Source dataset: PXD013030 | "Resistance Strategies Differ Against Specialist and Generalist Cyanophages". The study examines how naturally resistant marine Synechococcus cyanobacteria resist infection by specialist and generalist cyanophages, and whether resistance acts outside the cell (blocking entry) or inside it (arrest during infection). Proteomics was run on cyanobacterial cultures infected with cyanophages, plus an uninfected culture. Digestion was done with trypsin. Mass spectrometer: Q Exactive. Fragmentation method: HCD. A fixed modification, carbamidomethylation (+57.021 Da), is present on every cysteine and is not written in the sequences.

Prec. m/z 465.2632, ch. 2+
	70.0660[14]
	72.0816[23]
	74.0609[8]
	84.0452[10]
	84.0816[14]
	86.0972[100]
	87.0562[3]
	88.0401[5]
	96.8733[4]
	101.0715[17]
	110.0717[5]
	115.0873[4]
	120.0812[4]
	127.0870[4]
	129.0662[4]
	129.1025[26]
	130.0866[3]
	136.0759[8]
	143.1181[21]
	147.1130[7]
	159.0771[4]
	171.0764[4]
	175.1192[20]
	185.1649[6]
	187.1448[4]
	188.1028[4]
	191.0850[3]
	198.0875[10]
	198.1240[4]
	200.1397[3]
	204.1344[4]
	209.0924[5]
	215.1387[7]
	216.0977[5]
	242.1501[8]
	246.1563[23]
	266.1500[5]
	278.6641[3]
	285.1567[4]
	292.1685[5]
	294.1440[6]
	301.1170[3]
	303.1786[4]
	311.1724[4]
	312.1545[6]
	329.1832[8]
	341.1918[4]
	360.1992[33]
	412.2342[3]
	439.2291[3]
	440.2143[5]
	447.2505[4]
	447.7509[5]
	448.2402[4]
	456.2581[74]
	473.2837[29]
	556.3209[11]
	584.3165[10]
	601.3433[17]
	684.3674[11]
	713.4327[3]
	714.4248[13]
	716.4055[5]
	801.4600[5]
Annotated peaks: 84.0452 -> imm. Q-NH3, 86.0972 -> imm. L/I, 101.0715 -> a1, 175.1192 -> y1, 188.1028 -> a2, 198.0875 -> b2-H2O, 216.0977 -> b2, 242.1501 -> int(LQ), 303.1786 -> y2, 311.1724 -> b3-H2O, 312.1545 -> b3-NH3, 329.1832 -> b3, 360.1992 -> y3, 439.2291 -> b4-H2O, 440.2143 -> b4-NH3, 456.2581 -> precursor-H2O 2+, 473.2837 -> y4, 584.3165 -> y5-NH3, 601.3433 -> y5, 714.4248 -> y6, 801.4600 -> y7
Peptide call: QSLQLGQR (confidence 0.99)
PTMs: none
Molecular formula: C38H68N14O13
Explained intensity: 56%
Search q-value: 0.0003
Precursor neutral mass: 928.512 Da
Residues the ladder does not order: none